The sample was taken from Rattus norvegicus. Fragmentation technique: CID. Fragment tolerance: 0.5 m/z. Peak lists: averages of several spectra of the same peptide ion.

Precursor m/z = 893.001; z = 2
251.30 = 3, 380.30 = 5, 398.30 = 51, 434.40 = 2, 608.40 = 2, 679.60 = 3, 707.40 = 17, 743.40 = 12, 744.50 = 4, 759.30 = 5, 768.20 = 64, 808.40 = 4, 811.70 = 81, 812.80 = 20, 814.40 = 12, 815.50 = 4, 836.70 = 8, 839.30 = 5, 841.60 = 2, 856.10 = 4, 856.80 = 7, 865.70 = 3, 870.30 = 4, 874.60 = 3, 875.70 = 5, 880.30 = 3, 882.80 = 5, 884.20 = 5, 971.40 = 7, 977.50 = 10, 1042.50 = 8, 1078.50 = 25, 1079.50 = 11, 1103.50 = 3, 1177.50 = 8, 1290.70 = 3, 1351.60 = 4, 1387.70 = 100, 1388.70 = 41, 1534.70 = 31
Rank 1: IHFPLVTYAPIVSAEK [99%]
PTMs: none; Elemental formula: C86H133N19O22; Monoisotopic mass: 1783.9873 Da; Intensity explained: 70%; Residues the ladder does not order: I1-H2, P10-V12, S13-K16
Marked peaks: 398.30 [b3] | 608.40 [b5] | 707.40 [b6] | 743.40 [y7] | 744.50 [y7 isotope] | 768.20 [y14++] | 808.40 [b7] | 814.40 [y8] | 815.50 [y8 isotope] | 971.40 [b8] | 977.50 [y9] | 1042.50 [b9] | 1078.50 [y10] | 1079.50 [y10 isotope] | 1177.50 [y11] | 1290.70 [y12] | 1351.60 [b12] | 1387.70 [y13] | 1388.70 [y13 isotope] | 1534.70 [y14]